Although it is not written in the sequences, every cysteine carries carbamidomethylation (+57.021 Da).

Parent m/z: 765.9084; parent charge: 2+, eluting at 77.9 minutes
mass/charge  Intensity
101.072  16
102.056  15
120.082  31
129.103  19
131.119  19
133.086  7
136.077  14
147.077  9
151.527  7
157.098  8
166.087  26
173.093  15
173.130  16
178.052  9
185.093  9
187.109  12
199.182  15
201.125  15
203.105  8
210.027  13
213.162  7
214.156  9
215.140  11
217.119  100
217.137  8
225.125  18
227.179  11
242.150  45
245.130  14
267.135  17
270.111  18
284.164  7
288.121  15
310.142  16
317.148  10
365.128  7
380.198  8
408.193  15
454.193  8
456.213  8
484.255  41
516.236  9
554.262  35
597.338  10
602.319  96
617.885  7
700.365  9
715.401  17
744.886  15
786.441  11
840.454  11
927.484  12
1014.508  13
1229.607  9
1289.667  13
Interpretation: LQTTDSVAIPTQEK (high, 90%)
PTMs: none; Calculated monoisotopic mass: 1529.7937 Da; Intensity explained: 29%; Bonds covered: 4 of 13; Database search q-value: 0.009; Source protein: C2H2-type domain-containing protein (AXG93_2294s1380, A0A176WEI8); Residues: 638-651; Observed mass: 1529.802 Da; Stretches of unproven order: L1-Q2, T3-V7, P10-K14
What each peak is:
- imm Q, 101.07
- imm E, 102.06
- y1-H2O, 129.10
- a2, 214.16
- b2-NH3, 225.13
- b2, 242.15
- internal PTQE, 456.21
- y5, 602.32
- y13-H2O++, 700.37
- y6, 715.40
- y7, 786.44
- y12, 1289.67

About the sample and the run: This sample is of Marchantia polymorpha origin. Protease for the digest: trypsin. The instrument in this experiment was Q Exactive; ions were fragmented by HCD.